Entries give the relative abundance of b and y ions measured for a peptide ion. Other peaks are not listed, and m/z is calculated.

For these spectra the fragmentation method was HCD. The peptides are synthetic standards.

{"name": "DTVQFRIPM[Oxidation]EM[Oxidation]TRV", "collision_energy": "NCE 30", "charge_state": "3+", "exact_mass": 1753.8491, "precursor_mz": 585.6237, "peak_list": {"118.0863": [2, "y1"], "217.0819": [27, "b2"], "316.1503": [4, "b3"], "374.1928": [3, "b6++"], "375.2350": [2, "y3"], "444.2089": [1, "b4"], "448.2043": [12, "y7++"], "522.2704": [3, "y4"], "582.7968": [15, "y9++"], "651.3130": [4, "y5"], "656.3311": [73, "y10++"], "720.3604": [100, "y11++"], "747.3784": [4, "b6"], "769.8945": [37, "y12++"], "798.3484": [1, "y6"], "860.4625": [4, "b7"], "895.4012": [6, "y7"]}}

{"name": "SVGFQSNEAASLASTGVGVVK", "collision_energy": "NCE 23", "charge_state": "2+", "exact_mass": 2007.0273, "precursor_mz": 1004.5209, "peak_list": {"147.1128": [19, "y1"], "187.1077": [9, "b2"], "244.1292": [13, "b3"], "246.1812": [28, "y2"], "345.2496": [7, "y3"], "391.1976": [16, "b4"], "402.2711": [44, "y4"], "501.3395": [6, "y5"], "519.2562": [19, "b5"], "558.3610": [55, "y6"], "606.2882": [7, "b6"], "659.4086": [34, "y7"], "720.3311": [6, "b7"], "746.4407": [64, "y8"], "809.4258": [16, "y17++"], "817.4778": [84, "y9"], "849.3737": [26, "b8"], "882.9600": [14, "y18++"], "911.4707": [56, "y19++"], "920.4108": [20, "b9"], "930.5618": [37, "y10"], "991.4479": [28, "b10"], "1017.5939": [100, "y11"], "1078.4800": [10, "b11"], "1088.6310": [81, "y12"], "1159.6681": [75, "y13"], "1191.5641": [11, "b12"], "1262.6012": [8, "b13"], "1288.7107": [31, "y14"], "1349.6332": [6, "b14"], "1402.7537": [40, "y15"], "1489.7856": [77, "y16"], "1617.8442": [24, "y17"]}}

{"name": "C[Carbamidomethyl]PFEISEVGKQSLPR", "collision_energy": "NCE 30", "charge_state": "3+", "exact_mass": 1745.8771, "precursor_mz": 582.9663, "peak_list": {"175.1190": [17, "y1"], "258.0907": [12, "b2"], "272.1717": [27, "y2"], "364.7243": [13, "y6++"], "385.2558": [9, "y3"], "393.2350": [19, "y7++"], "405.1591": [32, "b3"], "442.7693": [26, "y8++"], "472.2878": [50, "y4"], "507.2906": [8, "y9++"], "534.2017": [18, "b4"], "550.8066": [60, "y10++"], "600.3464": [84, "y5"], "607.3486": [70, "y11++"], "638.3055": [5, "b11++"], "647.2858": [11, "b5"], "671.8699": [76, "y12++"], "728.4413": [12, "y6"], "734.3178": [5, "b6"], "738.3636": [2, "b13++"], "745.4041": [100, "y13++"], "785.4628": [68, "y7"], "793.9305": [43, "y14++"], "863.3604": [13, "b7"], "884.5312": [18, "y8"], "962.4288": [6, "b8"], "1013.5738": [3, "y9"], "1100.6058": [17, "y10"], "1213.6899": [3, "y11"]}}